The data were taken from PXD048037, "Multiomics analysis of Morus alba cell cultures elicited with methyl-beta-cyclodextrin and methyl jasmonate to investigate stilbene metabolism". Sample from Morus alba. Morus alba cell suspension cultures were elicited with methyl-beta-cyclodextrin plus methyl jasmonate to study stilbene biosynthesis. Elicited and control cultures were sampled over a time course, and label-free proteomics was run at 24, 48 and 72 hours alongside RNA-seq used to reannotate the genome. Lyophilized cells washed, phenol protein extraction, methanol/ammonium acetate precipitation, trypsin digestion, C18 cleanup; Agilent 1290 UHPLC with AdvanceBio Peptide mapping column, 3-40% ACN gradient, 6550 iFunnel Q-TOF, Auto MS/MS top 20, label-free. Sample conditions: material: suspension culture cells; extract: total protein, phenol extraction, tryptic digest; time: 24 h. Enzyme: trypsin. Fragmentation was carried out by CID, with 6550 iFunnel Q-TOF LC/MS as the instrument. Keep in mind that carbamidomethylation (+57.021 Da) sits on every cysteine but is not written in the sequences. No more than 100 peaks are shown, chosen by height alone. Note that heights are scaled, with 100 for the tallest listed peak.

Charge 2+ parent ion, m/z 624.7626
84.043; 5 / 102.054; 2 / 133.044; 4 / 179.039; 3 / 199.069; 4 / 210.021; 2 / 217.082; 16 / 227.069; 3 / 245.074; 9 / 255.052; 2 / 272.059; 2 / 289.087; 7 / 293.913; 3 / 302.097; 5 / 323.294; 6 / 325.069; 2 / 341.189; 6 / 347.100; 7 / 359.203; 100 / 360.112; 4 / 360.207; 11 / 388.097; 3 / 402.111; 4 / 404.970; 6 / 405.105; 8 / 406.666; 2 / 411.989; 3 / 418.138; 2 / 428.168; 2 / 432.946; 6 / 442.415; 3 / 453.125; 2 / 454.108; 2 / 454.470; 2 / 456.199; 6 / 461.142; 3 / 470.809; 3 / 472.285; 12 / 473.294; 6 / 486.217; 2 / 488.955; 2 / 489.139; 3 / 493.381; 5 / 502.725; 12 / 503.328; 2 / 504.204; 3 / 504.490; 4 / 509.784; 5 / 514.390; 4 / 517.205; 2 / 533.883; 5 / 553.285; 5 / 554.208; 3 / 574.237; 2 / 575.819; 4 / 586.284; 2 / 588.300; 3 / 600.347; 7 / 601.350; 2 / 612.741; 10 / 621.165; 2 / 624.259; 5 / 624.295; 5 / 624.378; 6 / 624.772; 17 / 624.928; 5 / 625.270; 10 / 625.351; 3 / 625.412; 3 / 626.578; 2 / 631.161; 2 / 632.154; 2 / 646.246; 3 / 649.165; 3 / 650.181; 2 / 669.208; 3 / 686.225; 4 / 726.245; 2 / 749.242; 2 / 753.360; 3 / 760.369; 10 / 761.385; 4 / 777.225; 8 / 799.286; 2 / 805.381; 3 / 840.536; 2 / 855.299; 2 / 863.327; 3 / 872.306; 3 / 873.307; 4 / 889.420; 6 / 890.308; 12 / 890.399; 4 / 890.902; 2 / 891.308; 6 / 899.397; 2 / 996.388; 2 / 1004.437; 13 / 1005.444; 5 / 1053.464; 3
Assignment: DEDECQLPSR
How sure: 99%
PTMs: only the fixed ones; Calculated mass: 1247.5088 Da; Precursor mass error: +1.5 ppm; Matched intensity: 50%; Backbone bonds with an ion: 6 of 9; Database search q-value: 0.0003; Order taken from the database: D1-E2, P8-R10
Interpreted peaks: {"84.04": "E-H2O immonium", "102.05": "E immonium", "217.08": "a2", "227.07": "b2-H2O", "245.07": "b2", "341.19": "y3-H2O", "359.20": "y3", "360.21": "y3 M+1", "405.11": "int DEC", "418.14": "int ECQ", "472.29": "y4", "489.14": "b4", "502.73": "y8(2+)", "600.35": "y5", "601.35": "y5 M+1", "631.16": "b5-H2O", "649.17": "b5", "760.37": "y6", "777.23": "b6", "872.31": "b7-H2O", "873.31": "b7-NH3", "889.42": "y7", "890.31": "b7", "891.31": "b7 M+1", "1004.44": "y8", "1005.44": "y8 M+1"}